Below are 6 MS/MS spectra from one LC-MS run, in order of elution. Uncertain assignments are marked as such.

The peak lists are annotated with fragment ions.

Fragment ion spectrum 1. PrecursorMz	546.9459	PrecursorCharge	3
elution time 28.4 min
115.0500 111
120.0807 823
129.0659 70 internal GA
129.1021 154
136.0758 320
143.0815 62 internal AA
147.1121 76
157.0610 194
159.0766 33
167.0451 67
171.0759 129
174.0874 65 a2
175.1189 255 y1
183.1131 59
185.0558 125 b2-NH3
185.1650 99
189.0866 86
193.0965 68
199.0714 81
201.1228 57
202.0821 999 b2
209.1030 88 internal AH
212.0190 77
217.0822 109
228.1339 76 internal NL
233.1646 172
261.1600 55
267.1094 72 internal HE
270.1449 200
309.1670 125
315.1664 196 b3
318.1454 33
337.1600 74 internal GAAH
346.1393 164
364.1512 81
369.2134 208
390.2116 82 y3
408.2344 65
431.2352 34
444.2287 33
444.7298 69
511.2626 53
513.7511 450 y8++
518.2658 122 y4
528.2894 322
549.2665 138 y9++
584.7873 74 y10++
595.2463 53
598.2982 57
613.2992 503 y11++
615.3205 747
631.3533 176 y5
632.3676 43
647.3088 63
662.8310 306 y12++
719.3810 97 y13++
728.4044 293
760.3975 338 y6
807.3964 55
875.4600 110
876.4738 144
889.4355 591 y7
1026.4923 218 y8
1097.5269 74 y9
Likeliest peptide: SNLVGAAHEELQQSR, 0.99
Chemical formula: C67H111N23O25 | Error: +2.3 ppm | Bond coverage: 12 of 14 | Source protein: Prelamin-A/C (LMNA, P02545)

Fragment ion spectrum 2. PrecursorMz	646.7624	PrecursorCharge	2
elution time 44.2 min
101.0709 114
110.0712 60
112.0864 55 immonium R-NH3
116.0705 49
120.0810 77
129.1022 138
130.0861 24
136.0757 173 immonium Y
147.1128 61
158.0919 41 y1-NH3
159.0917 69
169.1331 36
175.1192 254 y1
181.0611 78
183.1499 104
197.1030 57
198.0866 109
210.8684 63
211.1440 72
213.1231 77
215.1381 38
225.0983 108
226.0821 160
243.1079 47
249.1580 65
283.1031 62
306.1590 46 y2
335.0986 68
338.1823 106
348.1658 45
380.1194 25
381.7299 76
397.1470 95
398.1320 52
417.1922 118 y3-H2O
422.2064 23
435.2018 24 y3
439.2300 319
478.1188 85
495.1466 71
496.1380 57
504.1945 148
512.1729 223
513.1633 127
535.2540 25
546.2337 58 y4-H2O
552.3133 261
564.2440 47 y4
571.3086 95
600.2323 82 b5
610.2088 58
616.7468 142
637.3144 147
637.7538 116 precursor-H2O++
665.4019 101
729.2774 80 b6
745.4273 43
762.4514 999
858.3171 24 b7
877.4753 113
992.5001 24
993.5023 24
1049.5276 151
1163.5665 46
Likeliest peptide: LGDLYEEEMR with a calcium ion in place of two protons (+37.947 Da) (unlocalised), 0.65

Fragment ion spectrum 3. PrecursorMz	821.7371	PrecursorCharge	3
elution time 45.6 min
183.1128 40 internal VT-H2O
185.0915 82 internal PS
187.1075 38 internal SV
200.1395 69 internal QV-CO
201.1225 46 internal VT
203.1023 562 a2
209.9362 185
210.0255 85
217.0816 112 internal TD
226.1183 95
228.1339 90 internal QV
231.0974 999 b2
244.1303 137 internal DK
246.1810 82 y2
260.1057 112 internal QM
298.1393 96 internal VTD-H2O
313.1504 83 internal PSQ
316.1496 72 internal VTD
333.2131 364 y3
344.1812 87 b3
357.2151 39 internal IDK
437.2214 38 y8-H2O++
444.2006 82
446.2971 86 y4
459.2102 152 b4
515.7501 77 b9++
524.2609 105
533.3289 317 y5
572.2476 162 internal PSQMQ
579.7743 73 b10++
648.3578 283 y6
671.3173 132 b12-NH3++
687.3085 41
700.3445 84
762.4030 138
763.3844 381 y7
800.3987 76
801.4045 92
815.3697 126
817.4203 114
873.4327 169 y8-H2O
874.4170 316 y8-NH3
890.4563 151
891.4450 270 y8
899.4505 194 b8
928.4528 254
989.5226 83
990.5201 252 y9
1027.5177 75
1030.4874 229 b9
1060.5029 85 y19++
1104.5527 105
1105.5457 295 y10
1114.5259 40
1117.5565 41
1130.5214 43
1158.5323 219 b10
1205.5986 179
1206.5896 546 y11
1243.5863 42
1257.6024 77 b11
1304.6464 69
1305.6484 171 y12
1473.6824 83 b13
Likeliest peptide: TEIDKPSQMQVTDVQDN(deam)SISVK, 0.99
Chemical formula: C102H171N27O41S | Error: +2.0 ppm | Bond coverage: 16 of 21 | Source protein: Fibronectin (FN1, P02751)

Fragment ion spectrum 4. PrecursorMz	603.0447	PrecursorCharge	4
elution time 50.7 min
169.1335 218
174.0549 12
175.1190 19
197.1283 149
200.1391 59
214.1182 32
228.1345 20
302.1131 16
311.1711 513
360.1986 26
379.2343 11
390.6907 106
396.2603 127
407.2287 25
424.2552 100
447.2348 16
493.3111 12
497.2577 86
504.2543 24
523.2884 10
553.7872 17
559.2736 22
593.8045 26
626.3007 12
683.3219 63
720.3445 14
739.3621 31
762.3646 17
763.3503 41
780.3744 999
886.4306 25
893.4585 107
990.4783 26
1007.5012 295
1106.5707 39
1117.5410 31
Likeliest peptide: not identified

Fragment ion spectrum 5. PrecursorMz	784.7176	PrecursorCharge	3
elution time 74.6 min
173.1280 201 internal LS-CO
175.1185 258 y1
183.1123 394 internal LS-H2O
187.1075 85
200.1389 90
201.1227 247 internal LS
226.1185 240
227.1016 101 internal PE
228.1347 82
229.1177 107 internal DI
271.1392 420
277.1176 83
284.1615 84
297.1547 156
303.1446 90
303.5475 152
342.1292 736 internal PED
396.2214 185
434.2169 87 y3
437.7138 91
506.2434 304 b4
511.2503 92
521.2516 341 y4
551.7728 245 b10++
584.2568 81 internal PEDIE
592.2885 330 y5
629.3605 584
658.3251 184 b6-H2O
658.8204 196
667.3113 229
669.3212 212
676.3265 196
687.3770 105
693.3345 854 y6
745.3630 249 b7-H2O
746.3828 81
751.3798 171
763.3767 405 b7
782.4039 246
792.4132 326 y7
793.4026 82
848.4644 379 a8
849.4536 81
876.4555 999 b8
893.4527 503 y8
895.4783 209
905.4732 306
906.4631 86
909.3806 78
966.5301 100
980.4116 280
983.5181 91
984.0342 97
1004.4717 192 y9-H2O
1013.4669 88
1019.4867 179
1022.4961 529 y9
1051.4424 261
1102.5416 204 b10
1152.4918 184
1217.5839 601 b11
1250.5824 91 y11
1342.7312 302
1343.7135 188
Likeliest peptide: RAYDGLSLPEDIETVTASQMR, 0.90
Chemical formula: C99H162N28O36S | Error: -5.0 ppm | Bond coverage: 13 of 20 | Source protein: Basement membrane-specific heparan sulfate proteoglycan core protein (HSPG2, P98160)

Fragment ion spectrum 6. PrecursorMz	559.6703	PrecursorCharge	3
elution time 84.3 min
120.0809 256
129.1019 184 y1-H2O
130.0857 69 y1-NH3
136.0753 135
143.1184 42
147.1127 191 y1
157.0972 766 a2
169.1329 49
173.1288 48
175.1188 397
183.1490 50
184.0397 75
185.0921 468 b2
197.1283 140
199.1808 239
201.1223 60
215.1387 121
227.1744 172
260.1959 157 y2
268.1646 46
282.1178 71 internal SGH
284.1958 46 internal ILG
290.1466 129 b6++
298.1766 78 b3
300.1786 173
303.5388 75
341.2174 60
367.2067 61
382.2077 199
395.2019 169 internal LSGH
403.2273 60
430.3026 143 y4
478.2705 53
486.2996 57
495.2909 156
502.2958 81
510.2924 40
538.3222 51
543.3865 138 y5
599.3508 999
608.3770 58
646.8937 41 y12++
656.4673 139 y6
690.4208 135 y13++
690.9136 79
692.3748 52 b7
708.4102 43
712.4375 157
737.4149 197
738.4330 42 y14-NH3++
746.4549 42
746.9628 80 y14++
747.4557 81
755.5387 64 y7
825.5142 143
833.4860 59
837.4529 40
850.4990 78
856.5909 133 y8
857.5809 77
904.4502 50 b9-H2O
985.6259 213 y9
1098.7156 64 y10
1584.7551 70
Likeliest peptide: (+26)-SALSGHLETVILGLLK, 0.80

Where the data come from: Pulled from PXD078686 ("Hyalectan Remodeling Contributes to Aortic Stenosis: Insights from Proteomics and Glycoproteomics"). Sample origin: Homo sapiens. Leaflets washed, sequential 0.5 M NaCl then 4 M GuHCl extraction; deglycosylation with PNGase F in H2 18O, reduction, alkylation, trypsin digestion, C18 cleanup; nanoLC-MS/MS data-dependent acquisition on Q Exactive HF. Recorded for this sample: material: aortic valve leaflet; extract: 4 M guanidine hydrochloride extract (core matrisome), deglycosylated. The digesting enzyme was trypsin. The spectra come from Q Exactive HF, and fragmentation was by HCD.